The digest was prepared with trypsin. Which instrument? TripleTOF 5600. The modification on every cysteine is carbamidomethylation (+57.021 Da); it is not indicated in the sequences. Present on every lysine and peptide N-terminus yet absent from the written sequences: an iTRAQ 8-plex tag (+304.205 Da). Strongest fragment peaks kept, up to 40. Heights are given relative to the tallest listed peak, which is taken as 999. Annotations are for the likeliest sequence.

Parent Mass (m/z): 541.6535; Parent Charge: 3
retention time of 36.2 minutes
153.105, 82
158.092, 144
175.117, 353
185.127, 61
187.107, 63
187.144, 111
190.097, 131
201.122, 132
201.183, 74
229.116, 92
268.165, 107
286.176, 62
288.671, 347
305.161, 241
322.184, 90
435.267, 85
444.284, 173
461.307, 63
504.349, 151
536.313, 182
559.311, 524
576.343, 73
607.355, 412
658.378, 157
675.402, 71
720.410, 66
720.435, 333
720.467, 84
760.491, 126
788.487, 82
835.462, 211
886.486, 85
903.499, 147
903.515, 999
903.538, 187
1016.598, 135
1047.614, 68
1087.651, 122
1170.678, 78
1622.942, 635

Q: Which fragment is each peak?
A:
| m/z | ion |
|---|---|
| 175.117 | y1 +R |
| 322.184 | y2 +F |
| 435.267 | y3 +I |
| 536.313 | y4 +T |
| 607.355 | y5 +A |
| 720.435 | y6 +I |
| 835.462 | y7 +D |
| 1047.614 | y9 +VL |
| 461.307 | b1 +R |
| 576.343 | b2 +D |
| 288.671 | b2 2+ |
| 675.402 | b3 +V |
| 788.487 | b4 +L |
| 903.515 | b5 +D |
| 1016.598 | b6 +I |
| 158.092 | y1-NH3 |
| 305.161 | y2-NH3 |
| 559.311 | b2-NH3 |
| 658.378 | b3-NH3 |
| 886.486 | b5-NH3 |
| 1170.678 | b8-H2O |
| 760.491 | a4 |
| 1622.942 | prec |
| 185.127 | internal IA |
| 201.122 | internal LD-CO |
| 229.116 | internal LD |
| 268.165 | internal IAT-H2O |
| 286.176 | internal IAT |

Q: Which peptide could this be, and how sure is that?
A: RDVLDIATIFR
Match confidence: 99%